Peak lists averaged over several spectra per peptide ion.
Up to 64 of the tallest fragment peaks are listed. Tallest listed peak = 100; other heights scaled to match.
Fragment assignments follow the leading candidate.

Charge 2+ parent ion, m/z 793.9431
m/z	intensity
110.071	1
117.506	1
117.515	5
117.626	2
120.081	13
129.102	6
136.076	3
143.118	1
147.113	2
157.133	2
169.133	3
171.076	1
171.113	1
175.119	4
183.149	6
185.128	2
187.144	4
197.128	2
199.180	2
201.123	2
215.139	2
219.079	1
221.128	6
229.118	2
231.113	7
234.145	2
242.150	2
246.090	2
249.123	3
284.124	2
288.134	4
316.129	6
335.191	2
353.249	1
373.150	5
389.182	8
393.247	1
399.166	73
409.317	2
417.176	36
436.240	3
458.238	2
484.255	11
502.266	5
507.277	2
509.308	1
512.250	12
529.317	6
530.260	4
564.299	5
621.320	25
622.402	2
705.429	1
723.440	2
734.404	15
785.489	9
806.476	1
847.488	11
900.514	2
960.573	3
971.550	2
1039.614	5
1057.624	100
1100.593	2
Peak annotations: 147.113 -> y1 +K | 234.145 -> y2 +S | 335.191 -> y3 +T | 436.240 -> y4 +T | 507.277 -> y5 +A | 564.299 -> y6 +G | 621.320 -> y7 +G | 734.404 -> y8 +I | 847.488 -> y9 +L | 960.573 -> y10 +L | 1057.624 -> y11 +P | 529.317 -> y11++ | 316.129 -> b3 +Q[Gln->pyro-Glu]GF | 417.176 -> b4 +T | 530.260 -> b5 +I | 129.102 -> y1-H2O | 1039.614 -> y11-H2O | 399.166 -> b4-H2O | 512.250 -> b5-H2O | 288.134 -> a3 | 389.182 -> a4 | 502.266 -> a5 | 143.118 -> internal-IG-CO | 171.113 -> internal-IG | 187.144 -> internal-TI-CO | 197.128 -> internal-TI-H2O | 215.139 -> internal-TI | 221.128 -> internal-FT-CO | 231.113 -> internal-FT-H2O | 249.123 -> internal-FT | 120.081 -> imm(F)
Candidate: Q[Gln->pyro-Glu]GFTIPLLIGGATTSK
Assignment confidence: 0.99
Molecular formula: C73H119N17O22 | Theoretical neutral mass: 1585.8716 Da | From protein: Methionine synthase (metH, P13009) | Location: 824-839 | Protein's organism: Escherichia coli | Residues whose order the peaks leave open: Q1-F3

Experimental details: Species: Escherichia coli. Acquired with HCD fragmentation.